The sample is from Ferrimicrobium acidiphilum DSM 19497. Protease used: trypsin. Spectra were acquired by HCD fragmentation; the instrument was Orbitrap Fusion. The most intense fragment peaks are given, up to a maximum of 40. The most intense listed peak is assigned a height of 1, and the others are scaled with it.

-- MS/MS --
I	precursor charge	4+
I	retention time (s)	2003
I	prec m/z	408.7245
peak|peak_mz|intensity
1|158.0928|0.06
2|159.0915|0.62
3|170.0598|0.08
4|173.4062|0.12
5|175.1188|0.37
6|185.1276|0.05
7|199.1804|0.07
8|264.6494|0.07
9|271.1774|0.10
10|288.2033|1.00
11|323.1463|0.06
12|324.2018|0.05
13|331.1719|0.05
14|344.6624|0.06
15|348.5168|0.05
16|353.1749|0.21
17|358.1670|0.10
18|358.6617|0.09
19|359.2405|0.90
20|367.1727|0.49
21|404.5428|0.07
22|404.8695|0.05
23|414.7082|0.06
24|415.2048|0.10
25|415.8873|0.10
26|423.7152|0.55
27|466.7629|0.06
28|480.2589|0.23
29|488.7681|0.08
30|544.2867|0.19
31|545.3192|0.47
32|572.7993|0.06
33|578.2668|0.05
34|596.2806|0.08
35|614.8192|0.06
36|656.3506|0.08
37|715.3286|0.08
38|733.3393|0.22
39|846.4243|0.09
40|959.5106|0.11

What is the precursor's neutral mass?
1630.869 Da [(m/z − 1.00728) × 4].

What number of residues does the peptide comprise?
It has 14 residues.

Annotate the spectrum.
288.2033 [y2] | 359.2405 [y3] | 159.0915 [immonium W] | 423.7152 [b8(2+)] | 367.1727 [b7(2+)] | 545.3192 [y4] | 175.1188 [y1] | 480.2589 [b9(2+)] | 733.3393 [b7] | 544.2867 [b10(2+)] | 959.5106 [b9] | 271.1774 [y2-17] | 358.1670 [b7-18(2+)] | 415.2048 [b8-17(2+)] | 846.4243 [b8] | 358.6617 [b7-17(2+)] | 656.3506 [y5-17] | 715.3286 [b7-18] | 596.2806 [b6] | 264.6494 [y4-17(2+)] | 323.1463 [b3] | 158.0928 [a2] | 414.7082 [b8-18(2+)] | 578.2668 [b6-18] | 185.1276 [int AL]

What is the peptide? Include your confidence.
  ANHTATHLLQWALR	0.99

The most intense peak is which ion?
The peak at m/z 288.2033 comes from y2, that is, the last 2 residues (LR), charge 1+.